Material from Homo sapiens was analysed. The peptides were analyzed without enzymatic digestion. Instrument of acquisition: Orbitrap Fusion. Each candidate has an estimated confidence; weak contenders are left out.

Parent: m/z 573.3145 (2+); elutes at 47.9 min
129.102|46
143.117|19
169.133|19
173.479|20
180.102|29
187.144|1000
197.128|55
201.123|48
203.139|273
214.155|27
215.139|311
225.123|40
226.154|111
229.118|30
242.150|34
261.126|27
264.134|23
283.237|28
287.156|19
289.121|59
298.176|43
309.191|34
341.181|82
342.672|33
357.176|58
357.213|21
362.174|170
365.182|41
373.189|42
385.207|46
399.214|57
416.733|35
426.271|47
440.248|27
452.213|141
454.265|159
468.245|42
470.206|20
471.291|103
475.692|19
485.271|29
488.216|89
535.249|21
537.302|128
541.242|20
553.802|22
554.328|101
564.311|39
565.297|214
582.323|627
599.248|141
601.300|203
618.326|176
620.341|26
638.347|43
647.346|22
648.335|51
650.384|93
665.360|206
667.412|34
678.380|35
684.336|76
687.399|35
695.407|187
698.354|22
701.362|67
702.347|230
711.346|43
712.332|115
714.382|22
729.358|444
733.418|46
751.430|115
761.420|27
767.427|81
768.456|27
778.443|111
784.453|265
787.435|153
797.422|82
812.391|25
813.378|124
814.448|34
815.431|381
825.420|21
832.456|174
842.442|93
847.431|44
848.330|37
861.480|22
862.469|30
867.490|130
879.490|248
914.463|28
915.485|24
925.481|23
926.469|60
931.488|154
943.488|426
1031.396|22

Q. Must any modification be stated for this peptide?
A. Yes, the peptide is modified: oxidation on M3.

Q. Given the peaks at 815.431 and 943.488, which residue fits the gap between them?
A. Spacing 128.057 -> glutamine (Q), residue mass 128.059.

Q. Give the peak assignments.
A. 203.139 y2 +LA; 687.399 y6; 784.453 y7 +P; 931.488 y8 +M(+15.99); 215.139 b2 +TI; 362.174 b3 +M(+15.99); 702.347 b6 +PKD; 815.431 b7 +I; 943.488 b8 +Q; 426.271 y4-18; 767.427 y7-17; 867.490 y8-64; 914.463 y8-17; 197.128 b2-18; 298.176 b3-64; 638.347 b6-64; 684.336 b6-18; 342.672 b6-18^2; 751.430 b7-64; 797.422 b7-18; 399.214 b7-18^2; 879.490 b8-64; 925.481 b8-18; 926.469 b8-17; 187.144 a2; 787.435 a7; 564.311 prec-18^2; 341.181 internal-PKD; 357.176 internal-DIQ; 357.213 internal-KDI; 373.189 internal-M(+15.99)PK; 454.265 internal-PKDI; 485.271 internal-KDIQ; 488.216 internal-M(+15.99)PKD; 582.323 internal-PKDIQ; 695.407 internal-PKDIQL

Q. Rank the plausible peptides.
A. {"TIM(+15.99)PKDIQLA": "99%"}

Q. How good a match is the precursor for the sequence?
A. Calculated m/z 573.3154 implies an error of -1.5 ppm.

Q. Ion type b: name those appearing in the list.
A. b2, b3, b6, b7 and b8.

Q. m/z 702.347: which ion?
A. The m/z 702.347 peak is b6, meaning the first 6 residues (TIMPKD), charge 1+.